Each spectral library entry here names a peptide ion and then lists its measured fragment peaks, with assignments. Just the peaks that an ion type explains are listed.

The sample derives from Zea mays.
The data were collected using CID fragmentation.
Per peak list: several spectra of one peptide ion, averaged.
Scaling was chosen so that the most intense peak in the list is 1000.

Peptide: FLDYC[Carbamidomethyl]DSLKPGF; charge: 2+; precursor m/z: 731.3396
233.161 (339) a2
320.158 (397) y3
376.180 (1000) b3
448.251 (237) y4
561.327 (296) y5
648.365 (472) y6
657.798 (121) y11^2+
699.265 (168) b5
763.389 (629) y7
814.305 (167) b6
901.331 (237) b7
923.417 (979) y8
1014.411 (170) b8
1086.489 (427) y9
1087.476 (278) y9 iso1
1142.496 (138) b9
1201.505 (667) y10
1202.515 (879) y10 iso1
Confidence: near certain, 99%